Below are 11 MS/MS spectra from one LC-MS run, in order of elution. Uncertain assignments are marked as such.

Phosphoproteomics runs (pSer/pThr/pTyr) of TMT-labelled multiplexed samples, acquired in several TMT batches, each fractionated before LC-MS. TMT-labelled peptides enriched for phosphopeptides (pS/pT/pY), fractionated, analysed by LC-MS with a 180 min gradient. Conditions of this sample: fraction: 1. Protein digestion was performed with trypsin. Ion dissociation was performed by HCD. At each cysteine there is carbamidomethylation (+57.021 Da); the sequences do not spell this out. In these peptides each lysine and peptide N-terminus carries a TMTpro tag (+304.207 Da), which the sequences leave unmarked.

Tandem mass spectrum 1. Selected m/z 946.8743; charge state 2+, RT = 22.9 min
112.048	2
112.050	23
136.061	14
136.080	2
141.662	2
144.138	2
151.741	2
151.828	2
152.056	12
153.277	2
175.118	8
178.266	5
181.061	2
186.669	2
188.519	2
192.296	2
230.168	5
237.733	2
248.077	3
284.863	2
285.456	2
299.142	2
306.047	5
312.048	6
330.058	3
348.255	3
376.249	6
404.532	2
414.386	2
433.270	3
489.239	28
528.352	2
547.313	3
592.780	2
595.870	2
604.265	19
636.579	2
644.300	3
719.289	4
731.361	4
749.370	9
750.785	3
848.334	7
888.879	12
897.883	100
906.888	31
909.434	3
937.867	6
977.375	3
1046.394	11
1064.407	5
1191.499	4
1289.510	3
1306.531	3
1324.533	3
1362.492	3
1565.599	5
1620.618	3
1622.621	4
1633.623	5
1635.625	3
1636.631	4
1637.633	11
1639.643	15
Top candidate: AGNSDS[Phospho]EEDDANER
P(correct): 80%
Other candidates: AGNS[Phospho]DSEEDDANER - 20%
These differ only in where the modification sits.
Identified fragments, taking the likeliest candidate:
175.118: y(1)
348.255: a(1)
376.249: b(1)
433.270: b(2)
489.239: y(4)
547.313: b(3)
604.265: y(5)
719.289: y(6)
731.361: b(5)-H2O
749.370: b(5)
848.334: y(7)
897.883: p-H3PO4^2
937.867: p-H2O^2
977.375: y(8)
1046.394: y(9)-H3PO4
1191.499: b(9)-H3PO4
1306.531: b(10)-H3PO4
1362.492: y(12)-H3PO4

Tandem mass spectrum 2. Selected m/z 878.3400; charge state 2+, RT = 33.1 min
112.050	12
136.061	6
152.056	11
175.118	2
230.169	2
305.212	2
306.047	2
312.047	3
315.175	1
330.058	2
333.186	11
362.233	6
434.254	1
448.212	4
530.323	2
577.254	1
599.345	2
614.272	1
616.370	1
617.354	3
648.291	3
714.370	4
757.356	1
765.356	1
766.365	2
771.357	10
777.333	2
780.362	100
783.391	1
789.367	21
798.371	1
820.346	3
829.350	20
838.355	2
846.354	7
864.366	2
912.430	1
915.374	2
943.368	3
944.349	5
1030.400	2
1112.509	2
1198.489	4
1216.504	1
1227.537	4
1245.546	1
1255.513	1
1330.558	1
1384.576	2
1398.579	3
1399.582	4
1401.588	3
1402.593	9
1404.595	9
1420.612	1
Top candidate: GPAS[Phospho]DS[Phospho]EAEDASR
P(correct): 75%
Identified fragments:
175.118: y(1)
305.212: cleaved tag
315.175: y(3)-H2O
333.186: y(3)
362.233: b(1)
448.212: y(4)
530.323: b(3)
577.254: y(5)
599.345: b(4)-H3PO4
648.291: y(6)
714.370: b(5)-H3PO4
777.333: y(7)
829.350: p-H3PO4^2
846.354: y(8)-H3PO4

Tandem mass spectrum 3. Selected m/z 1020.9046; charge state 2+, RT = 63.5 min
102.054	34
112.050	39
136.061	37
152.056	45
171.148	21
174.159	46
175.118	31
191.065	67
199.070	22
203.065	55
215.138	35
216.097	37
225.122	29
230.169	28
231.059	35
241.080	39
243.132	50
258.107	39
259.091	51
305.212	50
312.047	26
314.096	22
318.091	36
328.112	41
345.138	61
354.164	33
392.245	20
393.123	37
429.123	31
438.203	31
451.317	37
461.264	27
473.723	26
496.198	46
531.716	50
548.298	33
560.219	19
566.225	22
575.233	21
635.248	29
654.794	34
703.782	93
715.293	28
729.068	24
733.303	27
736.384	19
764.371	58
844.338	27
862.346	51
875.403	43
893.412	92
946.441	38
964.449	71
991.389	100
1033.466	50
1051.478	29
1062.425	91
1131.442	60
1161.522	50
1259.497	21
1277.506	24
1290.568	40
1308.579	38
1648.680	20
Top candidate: SS[Phospho]SSEEASQELESDDG
P(correct): 80%
Other candidates: SSS[Phospho]SEEASQELESDDG - 15%
These differ only in where the modification sits.
Identified fragments, taking the likeliest candidate:
102.054: imm(E)
191.065: y(2)
305.212: cleaved tag
318.091: int(SDD)
345.138: int(SQE)
392.245: b(1)
393.123: y(4)
461.264: b(2)-H3PO4
548.298: b(3)-H3PO4
635.248: y(6)
715.293: b(4)-H2O
733.303: b(4)
764.371: b(5)-H3PO4
844.338: b(5)-H2O
862.346: b(5)
893.412: b(6)-H3PO4
964.449: b(7)-H3PO4
991.389: b(6)
1051.478: b(8)-H3PO4
1062.425: b(7)
1131.442: b(8)-H2O
1259.497: b(9)-H2O
1277.506: b(9)
1308.579: b(10)-H3PO4
1648.680: b(12)

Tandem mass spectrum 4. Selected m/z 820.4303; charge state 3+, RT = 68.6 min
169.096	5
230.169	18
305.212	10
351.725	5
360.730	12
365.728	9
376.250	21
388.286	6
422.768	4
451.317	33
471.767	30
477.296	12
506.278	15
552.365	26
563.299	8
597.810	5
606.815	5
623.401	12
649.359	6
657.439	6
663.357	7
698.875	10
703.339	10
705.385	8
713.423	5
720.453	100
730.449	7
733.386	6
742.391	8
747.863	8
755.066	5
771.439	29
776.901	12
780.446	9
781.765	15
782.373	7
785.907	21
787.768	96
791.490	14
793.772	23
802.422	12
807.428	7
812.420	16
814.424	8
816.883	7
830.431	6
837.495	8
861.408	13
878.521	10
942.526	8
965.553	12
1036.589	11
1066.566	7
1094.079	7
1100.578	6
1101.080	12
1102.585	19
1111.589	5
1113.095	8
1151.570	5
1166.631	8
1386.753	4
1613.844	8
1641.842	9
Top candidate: ATPRPDS[Phospho]NSLASSAPATK
P(correct): 99%
Identified fragments:
169.096: int(AP)
305.212: cleaved tag
351.725: y(4)-H2O^2
360.730: y(4)^2
365.728: b(4)^2
376.250: b(1)
451.317: y(1)
471.767: b(6)^2
477.296: b(2)
506.278: b(7)-H3PO4^2
552.365: y(2)
563.299: b(8)-H3PO4^2
606.815: b(9)-H3PO4^2
623.401: y(3)
663.357: b(10)-H3PO4^2
698.875: b(11)-H3PO4^2
703.339: b(10)-H2O^2
713.423: b(4)-NH3
720.453: y(4)
730.449: b(4)
742.391: b(12)-H3PO4^2
747.863: b(11)^2
782.373: b(12)-H2O^2
785.907: b(13)-H3PO4^2
787.768: p-H3PO4^3
791.490: y(5)
814.424: p-H2O^3
816.883: y(13)^2
861.408: b(14)-H2O^2
878.521: y(6)
942.526: b(6)
965.553: y(7)
1036.589: y(8)
1641.842: b(14)-H3PO4

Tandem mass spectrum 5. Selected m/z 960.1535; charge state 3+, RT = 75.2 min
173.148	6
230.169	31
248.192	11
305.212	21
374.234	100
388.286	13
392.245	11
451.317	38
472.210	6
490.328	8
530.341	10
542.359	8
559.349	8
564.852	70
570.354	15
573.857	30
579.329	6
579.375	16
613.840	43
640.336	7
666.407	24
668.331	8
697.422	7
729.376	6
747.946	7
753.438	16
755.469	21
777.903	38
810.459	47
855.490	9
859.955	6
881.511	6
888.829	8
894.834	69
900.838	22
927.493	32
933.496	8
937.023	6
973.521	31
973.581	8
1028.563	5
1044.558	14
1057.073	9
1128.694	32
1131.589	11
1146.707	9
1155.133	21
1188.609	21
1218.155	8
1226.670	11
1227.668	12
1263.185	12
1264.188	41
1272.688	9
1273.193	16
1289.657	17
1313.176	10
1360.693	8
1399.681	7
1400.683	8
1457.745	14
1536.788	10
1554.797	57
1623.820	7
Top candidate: S[Phospho]PVGKS[Phospho]PPATGSAYGSSQK
P(correct): 99%
Identified fragments:
305.212: cleaved tag
451.317: y(1)
472.210: b(1)
490.328: int(GK)
530.341: b(5)-H3PO4^2
570.354: b(3)-H3PO4
579.329: b(5)^2
579.375: y(2)
613.840: b(6)-H3PO4^2
640.336: a(3)
666.407: y(3)
668.331: b(3)
729.376: y(12)^2
753.438: y(4)
777.903: y(13)^2
810.459: y(5)
927.493: p-H3PO4^3
973.521: y(6)
1028.563: y(15)-H3PO4^2
1044.558: y(7)
1057.073: y(16)-H3PO4^2
1131.589: y(8)
1155.133: y(18)-H3PO4^2
1188.609: y(9)
1226.670: b(6)-H3PO4
1227.668: b(6)-H3PO4 13C
1289.657: y(10)
1360.693: y(11)
1457.745: y(12)
1536.788: y(13)-H2O
1554.797: y(13)
1623.820: y(14)-H3PO4

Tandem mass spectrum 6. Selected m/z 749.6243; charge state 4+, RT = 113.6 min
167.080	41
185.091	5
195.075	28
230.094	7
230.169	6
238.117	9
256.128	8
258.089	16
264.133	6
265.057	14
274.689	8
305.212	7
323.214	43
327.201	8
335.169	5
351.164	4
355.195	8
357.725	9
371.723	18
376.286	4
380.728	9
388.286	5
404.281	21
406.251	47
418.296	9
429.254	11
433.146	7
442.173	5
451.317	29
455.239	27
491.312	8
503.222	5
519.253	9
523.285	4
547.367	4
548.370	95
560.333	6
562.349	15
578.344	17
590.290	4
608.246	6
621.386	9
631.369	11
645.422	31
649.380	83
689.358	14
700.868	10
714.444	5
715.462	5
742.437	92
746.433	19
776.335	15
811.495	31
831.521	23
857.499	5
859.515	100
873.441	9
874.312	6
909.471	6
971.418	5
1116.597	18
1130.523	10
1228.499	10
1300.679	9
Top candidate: VSSAPIPCPSPS[Phospho]PAPSAVPS[Phospho]PPK
P(correct): 55%
Other candidates: VSSAPIPCPSPSPAPS[Phospho]AVPS[Phospho]PPK - 30%; VSSAPIPCPS[Phospho]PSPAPSAVPS[Phospho]PPK - 5%
These differ only in where the modification sits.
Identified fragments, taking the likeliest candidate:
167.080: int(PS-H2O)
185.091: int(PS)
230.094: int(PC-CO)
238.117: int(SAP-H2O)
256.128: int(SAP)
258.089: int(PC)
265.057: int(PS[Phospho])
274.689: y(2)^2
305.212: cleaved tag
323.214: y(3)^2
355.195: int(PSAV)
357.725: y(4)-H3PO4^2
376.286: a(1)
404.281: b(1)
406.251: y(5)-H3PO4^2
433.146: int(PS[Phospho]PA)
442.173: int(PCPS)
451.317: y(1)
455.239: y(5)^2
491.312: b(2)
523.285: int(PAPSAV)
548.370: y(2)
560.333: b(3)-H2O
578.344: b(3)
621.386: a(4)
631.369: b(4)-H2O
645.422: y(3)
649.380: b(4)
714.444: y(4)-H3PO4
746.433: b(5)
811.495: y(5)-H3PO4
831.521: a(6)
859.515: b(6)
909.471: y(5)
1116.597: b(8)
1300.679: b(10)

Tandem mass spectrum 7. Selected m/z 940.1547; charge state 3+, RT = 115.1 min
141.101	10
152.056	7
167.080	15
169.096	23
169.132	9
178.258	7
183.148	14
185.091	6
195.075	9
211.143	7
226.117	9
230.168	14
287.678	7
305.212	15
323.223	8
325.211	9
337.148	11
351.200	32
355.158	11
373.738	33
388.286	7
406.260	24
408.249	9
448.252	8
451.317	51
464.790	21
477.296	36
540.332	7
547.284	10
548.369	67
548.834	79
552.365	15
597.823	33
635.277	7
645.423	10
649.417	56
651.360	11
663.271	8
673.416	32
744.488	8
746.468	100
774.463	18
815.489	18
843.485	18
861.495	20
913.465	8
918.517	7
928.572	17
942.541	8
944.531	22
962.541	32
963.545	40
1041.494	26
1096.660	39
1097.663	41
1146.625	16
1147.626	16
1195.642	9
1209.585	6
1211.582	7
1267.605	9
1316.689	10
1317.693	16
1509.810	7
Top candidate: TAPVTSTPSST[Phospho]PIPALS[Phospho]PPTK
P(correct): 70%
Other candidates: TAPVTSTPSS[Phospho]TPIPALS[Phospho]PPTK - 25%
These differ only in where the modification sits.
Identified fragments, taking the likeliest candidate:
141.101: int(AP-CO)
167.080: int(PS-H2O)
169.096: int(AP)
183.148: int(PI-CO)
185.091: int(PS)
211.143: int(PI)
305.212: cleaved tag
325.211: y(3)^2
373.738: y(4)^2
406.260: b(1)
408.249: y(5)-H3PO4^2
451.317: y(1)
464.790: y(6)-H3PO4^2
477.296: b(2)
548.834: y(8)-H3PO4^2
552.365: y(2)
597.823: y(8)^2
645.423: a(4)
649.417: y(3)
663.271: int(PSST[Phospho]PI)
673.416: b(4)
746.468: y(4)
774.463: b(5)
815.489: y(5)-H3PO4
843.485: b(6)-H2O
861.495: b(6)
913.465: y(5)
928.572: y(6)-H3PO4
944.531: b(7)-H2O
962.541: b(7)
1096.660: y(8)-H3PO4
1097.663: y(8)-H3PO4 13C
1146.625: b(9)
1147.626: b(9) 13C
1316.689: b(11)-H3PO4
1317.693: b(11)-H3PO4 13C

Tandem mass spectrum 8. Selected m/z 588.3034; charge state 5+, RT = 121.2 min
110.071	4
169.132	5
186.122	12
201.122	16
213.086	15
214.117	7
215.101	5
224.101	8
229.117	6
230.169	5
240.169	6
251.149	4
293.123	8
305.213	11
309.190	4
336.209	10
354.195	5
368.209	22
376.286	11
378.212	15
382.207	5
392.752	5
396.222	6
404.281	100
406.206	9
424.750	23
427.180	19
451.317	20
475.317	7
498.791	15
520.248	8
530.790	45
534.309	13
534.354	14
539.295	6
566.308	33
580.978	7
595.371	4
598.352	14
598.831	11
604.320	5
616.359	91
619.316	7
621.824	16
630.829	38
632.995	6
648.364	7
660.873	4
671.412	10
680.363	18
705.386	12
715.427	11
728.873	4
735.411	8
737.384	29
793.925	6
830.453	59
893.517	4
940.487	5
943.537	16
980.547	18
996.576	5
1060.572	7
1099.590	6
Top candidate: VPDVDISS[Phospho]PGINVEAPDIHM[Oxidation]K
P(correct): 85%
Other candidates: VPDVDIS[Phospho]SPGINVEAPDIHM[Oxidation]K - 15%
These differ only in where the modification sits.
Identified fragments, taking the likeliest candidate:
110.071: imm(H)
186.122: int(NV-CO)
201.122: int(IS)
213.086: int(PD)
214.117: int(NV)
215.101: int(DV)
229.117: int(DI)
251.149: int(IH)
305.213: cleaved tag
336.209: y(3)-CH4SO^2
354.195: y(6)^3
368.209: y(3)^2
376.286: a(1)
382.207: int(PGIN)
392.752: y(4)-CH4SO^2
404.281: b(1)
424.750: y(4)^2
427.180: int(PDVD)
451.317: y(1)
498.791: y(6)-CH4SO^2
530.790: y(6)^2
534.309: y(7)-CH4SO^2
534.354: y(2)-CH4SO
566.308: y(7)^2
580.978: y(13)^3
598.352: y(2)
598.831: y(8)-CH4SO^2
616.359: b(3)
621.824: y(8)-H2O^2
630.829: y(8)^2
648.364: y(9)-CH4SO^2
671.412: y(3)-CH4SO
680.363: y(9)^2
705.386: y(10)-CH4SO^2
715.427: b(4)
728.873: y(10)-NH3^2
735.411: y(3)
737.384: y(10)^2
793.925: y(11)^2
830.453: b(5)
943.537: b(6)
996.576: y(6)-CH4SO
1060.572: y(6)
1099.590: b(8)-H3PO4

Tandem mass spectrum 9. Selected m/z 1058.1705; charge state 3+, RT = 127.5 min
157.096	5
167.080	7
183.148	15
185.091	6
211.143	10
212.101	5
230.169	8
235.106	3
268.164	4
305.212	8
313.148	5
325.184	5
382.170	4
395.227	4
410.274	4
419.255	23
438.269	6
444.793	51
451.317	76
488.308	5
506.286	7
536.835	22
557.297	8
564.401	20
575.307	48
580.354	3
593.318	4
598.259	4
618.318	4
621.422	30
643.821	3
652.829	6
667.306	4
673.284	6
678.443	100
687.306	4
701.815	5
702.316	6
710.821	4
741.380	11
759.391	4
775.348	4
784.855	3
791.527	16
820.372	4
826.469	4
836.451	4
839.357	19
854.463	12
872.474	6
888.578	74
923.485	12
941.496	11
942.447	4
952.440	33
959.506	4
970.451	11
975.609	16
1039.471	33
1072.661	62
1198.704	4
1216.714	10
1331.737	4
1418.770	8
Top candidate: NSS[Phospho]PSIS[Phospho]PNTSFASDGSPSPLGGIK
P(correct): 40%
Other candidates: NSS[Phospho]PSISPNTS[Phospho]FASDGSPSPLGGIK - 35%; NSS[Phospho]PSISPNT[Phospho]SFASDGSPSPLGGIK - 20%
These differ only in where the modification sits.
Identified fragments, taking the likeliest candidate:
157.096: int(PS-CO)
167.080: int(PS-H2O)
183.148: int(PL-CO)
185.091: int(PS)
211.143: int(PL)
212.101: int(PN)
235.106: int(SF)
268.164: int(PLG)
305.212: cleaved tag
313.148: int(PNT)
325.184: int(PLGG)
395.227: int(PSPL)
419.255: b(1)
438.269: int(PLGGI)
444.793: y(6)^2
451.317: y(1)
488.308: y(7)^2
506.286: b(2)
536.835: y(8)^2
564.401: y(2)
575.307: b(3)-H3PO4
580.354: y(9)^2
621.422: y(3)
673.284: b(3)
678.443: y(4)
759.391: b(5)-H3PO4
791.527: y(5)
839.357: b(5)-H2O
872.474: b(6)-H3PO4
888.578: y(6)
952.440: b(6)-H2O
970.451: b(6)
975.609: y(7)
1039.471: b(7)-H3PO4
1072.661: y(8)
1198.704: y(10)-H2O
1216.714: y(10)
1331.737: y(11)
1418.770: y(12)

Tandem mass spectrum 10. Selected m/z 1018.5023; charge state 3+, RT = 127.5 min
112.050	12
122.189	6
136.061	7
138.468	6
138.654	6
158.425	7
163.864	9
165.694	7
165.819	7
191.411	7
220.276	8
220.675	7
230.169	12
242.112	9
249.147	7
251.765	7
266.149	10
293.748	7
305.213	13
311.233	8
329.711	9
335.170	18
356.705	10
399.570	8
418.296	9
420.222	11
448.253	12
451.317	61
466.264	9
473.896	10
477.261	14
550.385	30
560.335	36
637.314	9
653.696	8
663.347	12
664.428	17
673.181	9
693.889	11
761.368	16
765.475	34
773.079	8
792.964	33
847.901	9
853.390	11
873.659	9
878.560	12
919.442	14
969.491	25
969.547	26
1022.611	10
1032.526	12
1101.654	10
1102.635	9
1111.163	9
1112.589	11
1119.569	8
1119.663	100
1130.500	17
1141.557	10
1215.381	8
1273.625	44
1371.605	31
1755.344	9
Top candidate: GDGGS[Phospho]TTGLSAT[Phospho]PPASLPGSLTNVK
P(correct): 40%
Other candidates: GDGGST[Phospho]TGLSAT[Phospho]PPASLPGSLTNVK - 25%; GDGGSTT[Phospho]GLSAT[Phospho]PPASLPGSLTNVK - 25%
These differ only in where the modification sits.
Identified fragments, taking the likeliest candidate:
242.112: int(PGS)
266.149: int(PPA)
305.213: cleaved tag
451.317: y(1)
466.264: int(PPASL)
477.261: b(2)
550.385: y(2)
560.335: y(8)^2
664.428: y(3)
761.368: b(6)-H3PO4
765.475: y(4)
792.964: y(13)^2
878.560: y(5)
919.442: b(8)-H3PO4
1022.611: y(7)
1032.526: b(9)-H3PO4
1101.654: y(8)-H2O
1102.635: y(8)-NH3
1119.663: y(8)
1130.500: b(9)
1371.605: b(12)-H3PO4

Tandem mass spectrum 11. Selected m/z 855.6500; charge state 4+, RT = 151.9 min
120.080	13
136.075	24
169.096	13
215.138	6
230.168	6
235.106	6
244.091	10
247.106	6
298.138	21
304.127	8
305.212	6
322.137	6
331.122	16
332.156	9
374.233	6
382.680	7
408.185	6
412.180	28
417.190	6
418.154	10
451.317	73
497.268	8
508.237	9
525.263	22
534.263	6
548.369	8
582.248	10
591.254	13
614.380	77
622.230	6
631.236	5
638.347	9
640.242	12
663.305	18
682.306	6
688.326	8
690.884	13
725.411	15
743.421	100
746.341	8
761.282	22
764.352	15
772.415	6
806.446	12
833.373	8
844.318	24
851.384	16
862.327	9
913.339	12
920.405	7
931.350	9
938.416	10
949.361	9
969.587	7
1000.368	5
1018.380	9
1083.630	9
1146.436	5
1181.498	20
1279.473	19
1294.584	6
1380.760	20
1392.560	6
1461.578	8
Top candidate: S[Phospho]CETSSQDLSFSYYPAENLIEYK
P(correct): 99%
Identified fragments:
120.080: imm(F)
136.075: imm(Y)
169.096: int(PA)
235.106: int(SF)
244.091: int(QD)
298.138: int(PAE)
304.127: int(SFS-H2O)
305.212: cleaved tag
322.137: int(SFS)
331.122: int(SQD)
332.156: int(YPA)
412.180: int(PAEN)
418.154: int(SSQD)
451.317: y(1)
525.263: int(PAENL)
534.263: b(2)-H3PO4
614.380: y(2)
638.347: int(PAENLI)
663.305: b(3)-H3PO4
690.884: y(9)^2
725.411: y(3)-H2O
743.421: y(3)
761.282: b(3)
764.352: b(4)-H3PO4
772.415: y(10)^2
844.318: b(4)-H2O
851.384: p-NH3^4
862.327: b(4)
931.350: b(5)-H2O
938.416: b(6)-H3PO4
949.361: b(5)
969.587: y(5)
1018.380: b(6)-H2O
1083.630: y(6)
1146.436: b(7)-H2O
1181.498: b(8)-H3PO4
1279.473: b(8)
1294.584: b(9)-H3PO4
1380.760: y(9)
1392.560: b(9)
1461.578: b(10)-H2O